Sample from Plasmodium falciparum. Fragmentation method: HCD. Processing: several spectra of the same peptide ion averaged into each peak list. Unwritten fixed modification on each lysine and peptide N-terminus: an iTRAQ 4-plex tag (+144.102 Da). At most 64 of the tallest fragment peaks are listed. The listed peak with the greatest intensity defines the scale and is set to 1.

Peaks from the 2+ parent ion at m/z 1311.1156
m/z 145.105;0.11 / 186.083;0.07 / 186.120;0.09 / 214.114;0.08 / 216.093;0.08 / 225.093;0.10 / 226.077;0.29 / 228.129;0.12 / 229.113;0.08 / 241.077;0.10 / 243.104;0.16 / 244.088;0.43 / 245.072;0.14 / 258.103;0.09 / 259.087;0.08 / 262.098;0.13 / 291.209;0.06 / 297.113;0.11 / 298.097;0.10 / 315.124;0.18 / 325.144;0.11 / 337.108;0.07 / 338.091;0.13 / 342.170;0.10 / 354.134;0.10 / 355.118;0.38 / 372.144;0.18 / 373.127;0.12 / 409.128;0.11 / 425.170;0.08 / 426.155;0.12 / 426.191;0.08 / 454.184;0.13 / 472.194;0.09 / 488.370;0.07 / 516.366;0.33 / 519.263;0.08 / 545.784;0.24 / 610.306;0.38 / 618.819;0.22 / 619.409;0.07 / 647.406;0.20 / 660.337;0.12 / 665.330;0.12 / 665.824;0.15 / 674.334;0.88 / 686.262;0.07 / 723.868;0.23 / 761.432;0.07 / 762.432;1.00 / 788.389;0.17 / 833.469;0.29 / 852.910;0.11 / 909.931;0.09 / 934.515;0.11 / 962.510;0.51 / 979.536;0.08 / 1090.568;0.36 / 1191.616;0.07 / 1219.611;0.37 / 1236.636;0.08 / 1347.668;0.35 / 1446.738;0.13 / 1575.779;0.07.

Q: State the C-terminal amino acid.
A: E = glutamate.

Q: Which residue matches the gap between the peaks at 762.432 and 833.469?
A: Gap 71.037: alanine (A), residue mass 71.037.

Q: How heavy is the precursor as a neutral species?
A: 2620.217 Da, the result of (m/z minus 1.00728) times 2.

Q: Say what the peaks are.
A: 762.432 = b4; 962.510 = b6; 244.088 = y2-H2O; 355.118 = internal-EEN-H2O; 1219.611 = b8; 1090.568 = b7; 1347.668 = b9; 516.366 = b2; 833.469 = b5; 723.868 = b10 2+; 647.406 = b3; 315.124 = y3-H2O; 372.144 = internal-QNE; 788.389 = b11 2+; 243.104 = internal-QN; 245.072 = y2-NH3; 262.098 = y2; 1446.738 = b10; 373.127 = internal-EEN; 228.129 = internal-QV; 852.910 = b12 2+; 145.105 = whole tag; 934.515 = a6; 354.134 = internal-QNE-H2O; 241.077 = internal-EE-H2O; 342.170 = internal-NVQ; 909.931 = b13 2+; 258.103 = internal-EQ; 472.194 = internal-VEEN; 186.120 = internal-NV-CO; 229.113 = internal-VE; 519.263 = internal-KMD; 214.114 = internal-NV; 259.087 = internal-EE; 488.370 = a2; 1575.779 = b11; 186.083 = internal-AN; 1191.616 = a8; 619.409 = a3; 686.262 = y6-H2O

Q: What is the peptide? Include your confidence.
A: VKMDAEQEQVEENVQNEANE, 99%

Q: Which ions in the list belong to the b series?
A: b2, b3, b4, b5, b6, b7, b8, b9, b10, b11, b12 and b13.

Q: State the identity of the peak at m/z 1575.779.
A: The peak at m/z 1575.779 is the ion b11, which here means the first 11 residues (VKMDAEQEQVE), charge 1+.

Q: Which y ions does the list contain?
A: y2.